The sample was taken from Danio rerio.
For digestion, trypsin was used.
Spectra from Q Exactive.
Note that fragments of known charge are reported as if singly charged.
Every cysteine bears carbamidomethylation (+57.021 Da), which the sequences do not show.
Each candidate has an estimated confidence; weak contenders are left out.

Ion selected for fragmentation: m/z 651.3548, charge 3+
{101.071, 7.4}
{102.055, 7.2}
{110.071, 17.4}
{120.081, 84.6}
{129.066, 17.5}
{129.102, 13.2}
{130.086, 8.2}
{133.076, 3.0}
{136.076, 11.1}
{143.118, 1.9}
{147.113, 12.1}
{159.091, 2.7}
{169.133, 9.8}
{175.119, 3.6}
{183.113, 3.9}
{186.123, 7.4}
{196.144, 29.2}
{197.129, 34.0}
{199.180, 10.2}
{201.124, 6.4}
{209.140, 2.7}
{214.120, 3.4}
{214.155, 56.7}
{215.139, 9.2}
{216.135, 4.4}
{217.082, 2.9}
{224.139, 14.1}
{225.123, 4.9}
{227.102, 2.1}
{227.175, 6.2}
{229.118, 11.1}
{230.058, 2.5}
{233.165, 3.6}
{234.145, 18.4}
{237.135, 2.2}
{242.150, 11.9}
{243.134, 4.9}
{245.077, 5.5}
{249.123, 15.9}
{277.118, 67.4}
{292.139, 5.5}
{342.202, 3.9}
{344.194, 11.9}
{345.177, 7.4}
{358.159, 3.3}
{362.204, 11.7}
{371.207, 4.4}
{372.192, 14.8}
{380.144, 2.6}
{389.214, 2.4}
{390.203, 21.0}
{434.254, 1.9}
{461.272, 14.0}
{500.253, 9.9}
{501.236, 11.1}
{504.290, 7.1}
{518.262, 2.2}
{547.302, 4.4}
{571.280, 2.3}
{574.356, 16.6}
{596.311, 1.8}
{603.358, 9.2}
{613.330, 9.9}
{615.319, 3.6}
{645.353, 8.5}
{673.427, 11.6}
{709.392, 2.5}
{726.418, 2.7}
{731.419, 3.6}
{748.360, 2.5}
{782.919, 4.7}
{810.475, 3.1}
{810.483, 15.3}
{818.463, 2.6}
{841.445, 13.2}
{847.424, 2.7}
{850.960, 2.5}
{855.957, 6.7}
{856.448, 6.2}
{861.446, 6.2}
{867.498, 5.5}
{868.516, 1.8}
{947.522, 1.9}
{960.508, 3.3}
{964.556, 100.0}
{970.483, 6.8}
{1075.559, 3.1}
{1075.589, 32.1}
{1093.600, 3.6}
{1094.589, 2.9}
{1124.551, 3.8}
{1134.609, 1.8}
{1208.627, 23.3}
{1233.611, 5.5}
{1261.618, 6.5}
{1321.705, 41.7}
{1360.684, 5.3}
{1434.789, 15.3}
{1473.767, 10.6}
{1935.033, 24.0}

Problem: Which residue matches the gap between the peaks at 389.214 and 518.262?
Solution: Between the peaks lies a gap of 129.048, matching glutamate (E), for which the residue mass is 129.043.

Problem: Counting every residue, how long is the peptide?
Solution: 17 residues long.

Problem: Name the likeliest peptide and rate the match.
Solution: QIFEILDEPGHVLVQSK (confidence 99%)

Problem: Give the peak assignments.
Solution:
a1+: 101.071
imm. E: 102.055
imm. H: 110.071
imm. F: 120.081
y1-H2O+: 129.102
y1-NH3+: 130.086
y1+: 147.113
int. IL-CO: 199.180
int. LD-CO: 201.124
int. HV-CO: 209.140
a2+: 214.155
int. EI-CO: 215.139
y2-H2O+: 216.135
int. DE-CO: 217.082
b2-H2O+: 224.139
b2-NH3+: 225.123
int. EP: 227.102
int. IL: 227.175
int. LD: 229.118
y2+: 234.145
int. HV: 237.135
b2+: 242.150
int. EI: 243.134
int. DE: 245.077
int. FE-CO: 249.123
int. FE: 277.118
int. PGH: 292.139
int. ILD: 342.202
y3-H2O+: 344.194
y3-NH3+: 345.177
int. LDE: 358.159
y3+: 362.204
b3-H2O+: 371.207
b3-NH3+: 372.192
b3+: 389.214
int. IFE: 390.203
y8++: 434.254
y4+: 461.272
b4-H2O+: 500.253
b4-NH3+: 501.236
int. PGHVL: 504.290
b4+: 518.262
y10++: 547.302
y5+: 574.356
int. PGHVLV: 603.358
b5-H2O+: 613.330
p-H2O+++: 645.353
y6+: 673.427
y13-NH3++: 709.392
b6-H2O+: 726.418
y7+: 810.483
b7-H2O+: 841.445
b15-H2O++: 850.960
y15++: 855.957
y8+: 867.498
y9-NH3+: 947.522
y9+: 964.556
b8-H2O+: 970.483
y10-H2O+: 1075.589
y10+: 1093.600
b10-H2O+: 1124.551
y11+: 1208.627
b11-H2O+: 1261.618
y12+: 1321.705
b12-H2O+: 1360.684
y13+: 1434.789
b13-H2O+: 1473.767

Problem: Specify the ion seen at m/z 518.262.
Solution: The ion at m/z 518.262 is b4+, corresponding to the first 4 residues (QIFE), charge 1+.

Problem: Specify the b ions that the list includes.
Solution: b2, b3 and b4.

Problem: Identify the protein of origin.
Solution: Bifunctional phosphoribosylaminoimidazole carboxylase/phosphoribosylaminoimidazole succinocarboxamide synthetase isoform X1 (paics, A0AB32TF25), residues 637 to 653.